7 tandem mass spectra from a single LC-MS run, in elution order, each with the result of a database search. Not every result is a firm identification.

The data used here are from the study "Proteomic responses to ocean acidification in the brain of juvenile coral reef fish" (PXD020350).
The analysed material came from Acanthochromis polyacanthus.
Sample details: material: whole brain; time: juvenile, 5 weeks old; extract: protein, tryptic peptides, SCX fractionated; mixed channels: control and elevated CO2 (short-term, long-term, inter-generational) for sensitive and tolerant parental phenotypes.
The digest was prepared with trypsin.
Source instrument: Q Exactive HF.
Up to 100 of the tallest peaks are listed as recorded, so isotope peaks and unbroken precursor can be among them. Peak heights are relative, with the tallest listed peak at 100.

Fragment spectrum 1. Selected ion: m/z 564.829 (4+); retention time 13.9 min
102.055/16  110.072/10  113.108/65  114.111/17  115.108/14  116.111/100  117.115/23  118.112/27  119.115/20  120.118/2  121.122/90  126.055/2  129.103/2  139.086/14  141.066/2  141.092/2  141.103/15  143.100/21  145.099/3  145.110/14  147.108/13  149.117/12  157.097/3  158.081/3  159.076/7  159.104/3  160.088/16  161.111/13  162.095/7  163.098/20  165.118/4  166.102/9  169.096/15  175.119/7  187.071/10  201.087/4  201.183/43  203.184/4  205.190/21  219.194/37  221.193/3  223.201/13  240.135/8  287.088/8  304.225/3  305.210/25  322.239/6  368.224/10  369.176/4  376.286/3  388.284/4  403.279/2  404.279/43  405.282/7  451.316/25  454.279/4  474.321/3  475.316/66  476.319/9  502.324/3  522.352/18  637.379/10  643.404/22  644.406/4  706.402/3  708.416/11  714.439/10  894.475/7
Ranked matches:
1. (itraq8)-VAPAAESK(itraq8)GEADAK(itraq8)	0.99
Mods: an iTRAQ 8-plex tag on the N-terminus, an iTRAQ 8-plex tag on K8 and an iTRAQ 8-plex tag on K14
Source protein: Brain abundant membrane attached signal protein 1 (A0A3Q1H150)
Protein positions: 129-142
Peak assignments: [(102.055, "immonium E"), (113.108, "tag reporter"), (114.111, "tag reporter"), (115.108, "tag reporter"), (116.111, "tag reporter"), (117.115, "tag reporter"), (118.112, "tag reporter"), (119.115, "tag reporter"), (120.118, "tag reporter"), (121.122, "tag reporter"), (240.135, "internal APA"), (305.210, "intact tag"), (369.176, "internal PAAE"), (376.286, "a1"), (404.279, "b1"), (405.282, "b1 isotope"), (451.316, "y1"), (475.316, "b2"), (476.319, "b2 isotope"), (522.352, "y2"), (637.379, "y3"), (643.404, "b4"), (644.406, "b4 isotope"), (706.402, "internal ESK(itraq8)G"), (708.416, "y4"), (714.439, "b5"), (894.475, "y6")]

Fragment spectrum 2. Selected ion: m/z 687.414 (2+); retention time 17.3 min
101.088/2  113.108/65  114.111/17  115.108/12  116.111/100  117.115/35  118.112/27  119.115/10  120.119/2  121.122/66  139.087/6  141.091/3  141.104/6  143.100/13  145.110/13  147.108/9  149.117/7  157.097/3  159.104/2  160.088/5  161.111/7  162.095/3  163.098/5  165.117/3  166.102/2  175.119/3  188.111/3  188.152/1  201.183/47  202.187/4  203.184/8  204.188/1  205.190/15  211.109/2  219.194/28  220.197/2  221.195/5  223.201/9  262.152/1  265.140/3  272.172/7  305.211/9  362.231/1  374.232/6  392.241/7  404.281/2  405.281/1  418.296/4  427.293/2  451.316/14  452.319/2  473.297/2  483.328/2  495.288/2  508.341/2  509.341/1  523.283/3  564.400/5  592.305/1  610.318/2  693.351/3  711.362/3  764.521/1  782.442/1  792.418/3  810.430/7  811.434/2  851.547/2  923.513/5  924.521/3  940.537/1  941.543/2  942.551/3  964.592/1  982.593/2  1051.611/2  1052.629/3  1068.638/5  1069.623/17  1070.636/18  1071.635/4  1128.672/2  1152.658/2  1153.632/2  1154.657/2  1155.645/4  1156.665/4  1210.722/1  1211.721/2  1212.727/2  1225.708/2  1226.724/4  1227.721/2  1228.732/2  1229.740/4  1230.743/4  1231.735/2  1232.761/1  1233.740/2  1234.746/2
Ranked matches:
1. (itraq8)-SMSTVIK(itraq8)	0.50
2. (itraq8)-SMSTVLK(itraq8)	0.50
Peak assignments under the best match: [(113.108, "tag reporter"), (114.111, "tag reporter"), (115.108, "tag reporter"), (116.111, "tag reporter"), (117.115, "tag reporter"), (118.112, "tag reporter"), (119.115, "tag reporter"), (120.119, "tag reporter"), (121.122, "tag reporter"), (305.211, "intact tag"), (392.241, "b1"), (451.316, "y1"), (452.319, "y1 isotope"), (495.288, "a2"), (523.283, "b2"), (564.400, "y2"), (592.305, "b3-H2O"), (610.318, "b3"), (693.351, "b4-H2O"), (711.362, "b4"), (764.521, "y4"), (792.418, "b5-H2O"), (810.430, "b5"), (811.434, "b5 isotope"), (851.547, "y5"), (923.513, "b6"), (924.521, "b6 isotope"), (982.593, "y6")]

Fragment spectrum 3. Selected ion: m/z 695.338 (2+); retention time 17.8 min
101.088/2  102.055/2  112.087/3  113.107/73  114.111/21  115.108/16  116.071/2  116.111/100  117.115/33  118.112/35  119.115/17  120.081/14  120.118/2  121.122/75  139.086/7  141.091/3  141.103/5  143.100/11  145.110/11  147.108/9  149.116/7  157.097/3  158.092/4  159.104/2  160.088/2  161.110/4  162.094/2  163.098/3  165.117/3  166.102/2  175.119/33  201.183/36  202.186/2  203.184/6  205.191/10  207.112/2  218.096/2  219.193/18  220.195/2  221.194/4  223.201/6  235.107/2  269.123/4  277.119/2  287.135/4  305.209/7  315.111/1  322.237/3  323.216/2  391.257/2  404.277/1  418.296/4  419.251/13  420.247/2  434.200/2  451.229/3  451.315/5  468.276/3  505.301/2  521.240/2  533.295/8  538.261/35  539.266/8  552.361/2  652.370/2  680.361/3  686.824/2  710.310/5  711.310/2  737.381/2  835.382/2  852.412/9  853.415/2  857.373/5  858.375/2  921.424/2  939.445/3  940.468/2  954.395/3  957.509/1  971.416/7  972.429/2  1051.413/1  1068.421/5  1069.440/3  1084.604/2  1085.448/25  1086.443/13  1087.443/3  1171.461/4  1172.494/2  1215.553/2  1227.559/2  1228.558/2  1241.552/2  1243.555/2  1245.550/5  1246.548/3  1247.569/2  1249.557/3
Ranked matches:
1. (itraq8)-NNFGDSFER	0.99
Mods: an iTRAQ 8-plex tag on the N-terminus
Source protein: Heterogeneous nuclear ribonucleoprotein M (A0A3Q1FUW1)
Protein positions: 352-360
Peak assignments: [(102.055, "immonium E"), (112.087, "immonium R-NH3"), (113.107, "tag reporter"), (114.111, "tag reporter"), (115.108, "tag reporter"), (116.111, "tag reporter"), (117.115, "tag reporter"), (118.112, "tag reporter"), (119.115, "tag reporter"), (120.118, "tag reporter"), (121.122, "tag reporter"), (158.092, "y1-NH3"), (175.119, "y1"), (287.135, "y2-NH3"), (305.209, "intact tag"), (391.257, "a1"), (419.251, "b1"), (434.200, "y3-NH3"), (451.229, "y3"), (505.301, "a2"), (521.240, "y4-NH3"), (533.295, "b2"), (538.261, "y4"), (539.266, "y4 isotope"), (652.370, "a3"), (680.361, "b3"), (686.824, "prec-NH3^2"), (710.310, "y6"), (711.310, "y6 isotope"), (737.381, "b4"), (835.382, "b5-NH3"), (852.412, "b5"), (853.415, "b5 isotope"), (857.373, "y7"), (858.375, "y7 isotope"), (921.424, "b6-H2O"), (939.445, "b6"), (954.395, "y8-NH3"), (971.416, "y8"), (1215.553, "b8")]

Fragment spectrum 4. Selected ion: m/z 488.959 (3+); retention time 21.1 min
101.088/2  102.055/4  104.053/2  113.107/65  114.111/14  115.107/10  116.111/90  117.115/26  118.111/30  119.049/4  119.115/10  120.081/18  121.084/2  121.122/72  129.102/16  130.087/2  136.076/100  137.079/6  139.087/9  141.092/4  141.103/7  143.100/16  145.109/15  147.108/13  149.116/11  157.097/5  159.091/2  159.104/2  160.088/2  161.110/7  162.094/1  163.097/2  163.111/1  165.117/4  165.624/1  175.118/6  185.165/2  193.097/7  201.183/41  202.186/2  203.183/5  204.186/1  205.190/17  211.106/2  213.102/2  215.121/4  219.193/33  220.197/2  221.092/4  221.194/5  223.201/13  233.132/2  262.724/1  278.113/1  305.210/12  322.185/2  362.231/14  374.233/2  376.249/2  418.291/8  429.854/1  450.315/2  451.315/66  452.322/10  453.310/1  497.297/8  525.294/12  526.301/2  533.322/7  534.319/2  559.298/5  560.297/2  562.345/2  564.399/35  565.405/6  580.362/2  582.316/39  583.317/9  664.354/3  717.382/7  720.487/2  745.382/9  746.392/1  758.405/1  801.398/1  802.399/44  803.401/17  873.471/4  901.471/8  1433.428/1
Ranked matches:
1. (itraq8)-GYGYGVLK(itraq8)	0.99
Mods: an iTRAQ 8-plex tag on the N-terminus and an iTRAQ 8-plex tag on K8
Peak assignments: [(113.107, "tag reporter"), (114.111, "tag reporter"), (115.107, "tag reporter"), (116.111, "tag reporter"), (117.115, "tag reporter"), (118.111, "tag reporter"), (119.115, "tag reporter"), (121.122, "tag reporter"), (129.102, "internal GV-CO"), (136.076, "immonium Y"), (137.079, "immonium Y isotope"), (157.097, "internal GV"), (193.097, "internal YG-CO"), (221.092, "internal YG"), (278.113, "internal GYG"), (305.210, "intact tag"), (362.231, "b1"), (451.315, "y1"), (452.322, "y1 isotope"), (497.297, "a2"), (525.294, "b2"), (526.301, "b2 isotope"), (564.399, "y2"), (565.405, "y2 isotope"), (582.316, "b3"), (583.317, "b3 isotope"), (717.382, "a4"), (720.487, "y4"), (745.382, "b4"), (746.392, "b4 isotope"), (802.399, "b5"), (803.401, "b5 isotope"), (873.471, "a6"), (901.471, "b6")]

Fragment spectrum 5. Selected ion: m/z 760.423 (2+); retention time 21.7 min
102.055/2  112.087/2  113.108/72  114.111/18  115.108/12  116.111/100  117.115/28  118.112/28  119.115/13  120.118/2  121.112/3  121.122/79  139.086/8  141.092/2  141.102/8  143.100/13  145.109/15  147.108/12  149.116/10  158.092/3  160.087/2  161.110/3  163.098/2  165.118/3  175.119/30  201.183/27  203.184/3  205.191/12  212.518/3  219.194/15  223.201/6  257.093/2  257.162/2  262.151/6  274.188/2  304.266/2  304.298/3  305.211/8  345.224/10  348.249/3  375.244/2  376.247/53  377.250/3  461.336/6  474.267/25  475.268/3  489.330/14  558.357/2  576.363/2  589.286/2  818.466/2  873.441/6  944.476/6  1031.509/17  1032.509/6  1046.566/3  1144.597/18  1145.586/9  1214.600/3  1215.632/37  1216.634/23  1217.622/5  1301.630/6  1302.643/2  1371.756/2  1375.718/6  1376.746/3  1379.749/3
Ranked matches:
1. (itraq8)-ALSAGNIDEAVR	0.99
Mods: an iTRAQ 8-plex tag on the N-terminus
Source protein: Stress-induced-phosphoprotein 1 (A0A3Q1GF25)
Protein positions: 14-25
Peak assignments: [(102.055, "immonium E"), (112.087, "immonium R-NH3"), (113.108, "tag reporter"), (114.111, "tag reporter"), (115.108, "tag reporter"), (116.111, "tag reporter"), (117.115, "tag reporter"), (118.112, "tag reporter"), (119.115, "tag reporter"), (120.118, "tag reporter"), (121.112, "tag reporter"), (121.122, "tag reporter"), (158.092, "y1-NH3"), (175.119, "y1"), (257.162, "y2-NH3"), (274.188, "y2"), (305.211, "intact tag"), (345.224, "y3"), (348.249, "a1"), (376.247, "b1"), (377.250, "b1 isotope"), (461.336, "a2"), (474.267, "y4"), (475.268, "y4 isotope"), (489.330, "b2"), (558.357, "b3-H2O"), (576.363, "b3"), (589.286, "y5"), (818.466, "b6"), (873.441, "y8"), (944.476, "y9"), (1031.509, "y10"), (1032.509, "y10 isotope"), (1046.566, "b8"), (1144.597, "y11")]

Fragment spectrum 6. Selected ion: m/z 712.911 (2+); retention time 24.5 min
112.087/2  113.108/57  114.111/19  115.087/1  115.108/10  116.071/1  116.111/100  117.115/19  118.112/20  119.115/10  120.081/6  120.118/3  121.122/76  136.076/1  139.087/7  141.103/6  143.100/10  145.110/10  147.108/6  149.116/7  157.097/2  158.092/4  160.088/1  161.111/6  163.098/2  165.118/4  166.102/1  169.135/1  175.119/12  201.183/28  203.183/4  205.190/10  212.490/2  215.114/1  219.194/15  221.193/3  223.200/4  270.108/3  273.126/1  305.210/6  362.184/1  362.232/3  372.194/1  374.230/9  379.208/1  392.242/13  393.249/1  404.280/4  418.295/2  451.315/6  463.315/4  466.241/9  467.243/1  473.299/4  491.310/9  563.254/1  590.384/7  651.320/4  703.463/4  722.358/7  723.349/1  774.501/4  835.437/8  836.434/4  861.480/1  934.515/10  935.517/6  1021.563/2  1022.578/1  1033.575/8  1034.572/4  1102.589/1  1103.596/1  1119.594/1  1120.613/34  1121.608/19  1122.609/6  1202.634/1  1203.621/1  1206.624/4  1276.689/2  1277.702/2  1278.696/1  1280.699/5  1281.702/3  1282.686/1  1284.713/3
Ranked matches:
1. (itraq8)-SVVLAANSFGR	0.99
Mods: an iTRAQ 8-plex tag on the N-terminus
Source protein: NAD(P) transhydrogenase, mitochondrial (A0A3Q1H1D4)
Protein positions: 204-214
Peak assignments: [(112.087, "immonium R-NH3"), (113.108, "tag reporter"), (114.111, "tag reporter"), (115.108, "tag reporter"), (116.111, "tag reporter"), (117.115, "tag reporter"), (118.112, "tag reporter"), (119.115, "tag reporter"), (120.118, "tag reporter"), (121.122, "tag reporter"), (158.092, "y1-NH3"), (175.119, "y1"), (215.114, "y2-NH3"), (305.210, "intact tag"), (362.184, "y3-NH3"), (379.208, "y3"), (392.242, "b1"), (393.249, "b1 isotope"), (463.315, "a2"), (466.241, "y4"), (467.243, "y4 isotope"), (473.299, "b2-H2O"), (491.310, "b2"), (563.254, "y5-NH3"), (590.384, "b3"), (651.320, "y6"), (703.463, "b4"), (722.358, "y7"), (774.501, "b5"), (835.437, "y8"), (836.434, "y8 isotope"), (934.515, "y9"), (935.517, "y9 isotope"), (1033.575, "y10"), (1034.572, "y10 isotope")]

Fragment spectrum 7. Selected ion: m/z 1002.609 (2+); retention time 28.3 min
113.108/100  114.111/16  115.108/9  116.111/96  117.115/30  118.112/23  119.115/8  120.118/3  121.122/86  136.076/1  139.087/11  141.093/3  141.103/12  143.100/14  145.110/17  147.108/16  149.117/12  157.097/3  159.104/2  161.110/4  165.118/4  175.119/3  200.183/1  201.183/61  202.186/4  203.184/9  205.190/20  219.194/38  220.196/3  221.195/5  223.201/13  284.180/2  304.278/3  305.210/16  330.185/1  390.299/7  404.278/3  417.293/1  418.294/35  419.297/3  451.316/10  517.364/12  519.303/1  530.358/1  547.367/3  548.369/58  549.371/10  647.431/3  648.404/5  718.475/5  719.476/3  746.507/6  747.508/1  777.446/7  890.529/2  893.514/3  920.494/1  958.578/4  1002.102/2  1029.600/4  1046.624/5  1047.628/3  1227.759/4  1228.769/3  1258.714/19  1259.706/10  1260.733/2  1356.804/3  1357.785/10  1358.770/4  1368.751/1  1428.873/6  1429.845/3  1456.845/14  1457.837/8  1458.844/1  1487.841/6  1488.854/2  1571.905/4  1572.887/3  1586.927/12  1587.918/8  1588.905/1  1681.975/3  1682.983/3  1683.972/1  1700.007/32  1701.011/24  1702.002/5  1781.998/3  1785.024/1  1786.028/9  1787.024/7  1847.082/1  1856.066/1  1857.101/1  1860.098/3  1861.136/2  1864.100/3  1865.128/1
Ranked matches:
1. (itraq8)-IVMELRPDVVPK(itraq8)	0.99
Mods: an iTRAQ 8-plex tag on the N-terminus and an iTRAQ 8-plex tag on K12
Source protein: Peptidyl-prolyl cis-trans isomerase (A0A3Q1FRH5)
Protein positions: 20-31
Peak assignments: [(113.108, "tag reporter"), (114.111, "tag reporter"), (115.108, "tag reporter"), (116.111, "tag reporter"), (117.115, "tag reporter"), (118.112, "tag reporter"), (119.115, "tag reporter"), (120.118, "tag reporter"), (121.122, "tag reporter"), (305.210, "intact tag"), (390.299, "a1"), (418.294, "b1"), (419.297, "b1 isotope"), (451.316, "y1"), (517.364, "b2"), (530.358, "y2-H2O"), (548.369, "y2"), (549.371, "y2 isotope"), (647.431, "y3"), (648.404, "b3"), (746.507, "y4"), (747.508, "y4 isotope"), (777.446, "b4"), (890.529, "b5"), (958.578, "y6"), (1029.600, "b6-NH3"), (1046.624, "b6"), (1047.628, "b6 isotope"), (1227.759, "y8"), (1228.769, "y8 isotope"), (1258.714, "b8"), (1356.804, "y9"), (1357.785, "b9"), (1456.845, "b10"), (1457.837, "b10 isotope"), (1458.844, "b10 2nd isotope"), (1487.841, "y10"), (1488.854, "y10 isotope"), (1586.927, "y11"), (1587.918, "y11 isotope")]